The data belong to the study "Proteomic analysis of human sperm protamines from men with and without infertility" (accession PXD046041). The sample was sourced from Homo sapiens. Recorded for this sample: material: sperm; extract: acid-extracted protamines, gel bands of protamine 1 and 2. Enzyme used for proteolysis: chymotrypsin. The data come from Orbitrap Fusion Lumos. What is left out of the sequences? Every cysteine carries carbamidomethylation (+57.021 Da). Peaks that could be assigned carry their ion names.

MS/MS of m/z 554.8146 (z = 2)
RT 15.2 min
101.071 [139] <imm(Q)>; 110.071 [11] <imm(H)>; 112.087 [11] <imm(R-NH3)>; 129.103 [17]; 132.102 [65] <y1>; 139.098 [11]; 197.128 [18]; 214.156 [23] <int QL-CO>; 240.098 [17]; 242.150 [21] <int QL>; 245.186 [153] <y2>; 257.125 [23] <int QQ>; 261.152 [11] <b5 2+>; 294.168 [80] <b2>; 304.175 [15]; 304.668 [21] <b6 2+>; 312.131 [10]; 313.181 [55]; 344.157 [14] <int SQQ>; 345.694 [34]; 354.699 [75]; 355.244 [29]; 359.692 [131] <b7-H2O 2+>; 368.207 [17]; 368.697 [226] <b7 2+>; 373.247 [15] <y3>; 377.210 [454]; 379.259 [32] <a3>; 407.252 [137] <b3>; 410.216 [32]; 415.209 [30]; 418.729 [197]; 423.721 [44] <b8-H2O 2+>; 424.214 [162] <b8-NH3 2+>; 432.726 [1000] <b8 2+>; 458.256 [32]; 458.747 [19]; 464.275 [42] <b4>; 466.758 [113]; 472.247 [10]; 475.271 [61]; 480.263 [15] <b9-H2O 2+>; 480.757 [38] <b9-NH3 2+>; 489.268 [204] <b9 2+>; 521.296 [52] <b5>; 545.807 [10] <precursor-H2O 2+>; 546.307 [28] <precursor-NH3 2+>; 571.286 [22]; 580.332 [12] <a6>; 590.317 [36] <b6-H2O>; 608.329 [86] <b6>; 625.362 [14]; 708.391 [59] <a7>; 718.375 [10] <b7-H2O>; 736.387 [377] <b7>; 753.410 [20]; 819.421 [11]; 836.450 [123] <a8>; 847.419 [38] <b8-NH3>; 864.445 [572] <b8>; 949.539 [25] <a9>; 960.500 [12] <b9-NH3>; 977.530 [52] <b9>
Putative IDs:
* RHLGGSQQLL (secure, 99%)
Elemental formula: C47H81N17O14
Monoisotopic mass: 1107.6149 Da
Explained intensity: 76%
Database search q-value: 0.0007
Protein: Semenogelin-1 (SEMG1, P04279)
Observed mass: 1107.615 Da
Stretches of unproven order: R1-H2